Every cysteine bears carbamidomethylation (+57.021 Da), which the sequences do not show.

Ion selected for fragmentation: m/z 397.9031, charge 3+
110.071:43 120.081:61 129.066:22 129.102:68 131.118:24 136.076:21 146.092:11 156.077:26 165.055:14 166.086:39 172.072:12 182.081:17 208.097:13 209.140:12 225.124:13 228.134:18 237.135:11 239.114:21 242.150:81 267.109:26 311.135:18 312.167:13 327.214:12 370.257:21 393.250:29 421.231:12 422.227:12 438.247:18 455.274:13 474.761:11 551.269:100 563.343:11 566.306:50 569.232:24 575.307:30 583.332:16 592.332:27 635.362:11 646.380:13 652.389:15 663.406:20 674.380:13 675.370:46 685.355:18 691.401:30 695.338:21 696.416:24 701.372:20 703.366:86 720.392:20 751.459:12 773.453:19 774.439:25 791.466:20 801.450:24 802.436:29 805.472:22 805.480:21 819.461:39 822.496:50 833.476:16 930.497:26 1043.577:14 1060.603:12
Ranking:
1. IQQAVRHVQL (near certain)
Modified residues: none
Theoretical neutral mass: 1190.6884 Da
Precursor mass error: -0.8 ppm
Matched intensity: 20%
Bonds covered: 7 of 9
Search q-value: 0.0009
From protein: Small ribosomal subunit protein uS3 (rps-3, P48152)
Precursor neutral mass: 1190.687 Da
Order taken from the database: I1-Q2, V8-Q9
Explained peaks: 110.071 immonium H, 225.124 b(2)-17, 242.150 b(2), 635.362 y(5)-17, 652.389 y(5), 696.416 b(6), 751.459 y(6), 805.472 y(7)-17, 805.480 a(7), 822.496 y(7), 833.476 b(7), 1043.577 b(9)-17, 1060.603 b(9)

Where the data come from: Sample source (organism): Caenorhabditis elegans. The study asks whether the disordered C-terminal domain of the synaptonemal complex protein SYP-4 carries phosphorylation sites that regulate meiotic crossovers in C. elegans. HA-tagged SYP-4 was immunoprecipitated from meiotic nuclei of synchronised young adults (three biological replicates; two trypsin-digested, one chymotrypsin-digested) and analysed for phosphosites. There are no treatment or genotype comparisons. Sample conditions: strain: syp-4::ha(ie29); gfp::cosa-1(meIs8); genotype: HA-tagged SYP-4, GFP-tagged COSA-1; material: meiotic nuclei from germline; time: young adult (48 hours after L1); medium: peptone-enriched nematode growth medium with E. coli OP50; treatment: bait: anti-HA antibody (SYP-4::HA); extract: anti-HA immunoprecipitation, in-gel digestion. Digestion: chymotrypsin.